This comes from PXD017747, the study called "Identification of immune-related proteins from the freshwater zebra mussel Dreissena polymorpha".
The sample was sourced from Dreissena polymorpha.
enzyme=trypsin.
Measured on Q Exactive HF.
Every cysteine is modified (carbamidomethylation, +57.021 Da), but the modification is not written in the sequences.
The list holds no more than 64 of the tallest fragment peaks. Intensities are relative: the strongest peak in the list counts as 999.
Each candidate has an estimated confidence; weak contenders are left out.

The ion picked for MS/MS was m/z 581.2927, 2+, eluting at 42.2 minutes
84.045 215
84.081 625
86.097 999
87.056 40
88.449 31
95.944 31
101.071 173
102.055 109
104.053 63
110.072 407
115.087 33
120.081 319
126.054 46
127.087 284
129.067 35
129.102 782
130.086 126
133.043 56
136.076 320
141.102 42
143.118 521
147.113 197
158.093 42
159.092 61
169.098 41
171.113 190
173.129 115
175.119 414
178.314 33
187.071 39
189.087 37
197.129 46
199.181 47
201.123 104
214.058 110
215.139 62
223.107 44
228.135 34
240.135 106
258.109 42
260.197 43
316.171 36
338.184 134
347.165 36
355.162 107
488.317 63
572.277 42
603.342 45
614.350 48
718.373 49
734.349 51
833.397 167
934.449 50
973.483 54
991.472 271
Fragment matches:
y1: 175.119
y4: 488.317
y5: 603.342
y6: 718.373
y7: 833.397
y8: 934.449
y9: 991.472
b2: 171.113
b3: 228.135
y1-17: 158.093
a2: 143.118
prec-18^2: 572.277
L/I immonium: 86.097
Match: GIGTDDDTLVR
Probability: 99%
Competing matches: none close
PTMs: none
Theoretical neutral mass: 1160.5673 Da
Precursor error: +3.0 ppm
Bond coverage: 7 of 10
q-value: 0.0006
Stretches of unproven order: G1-I2, T8-V10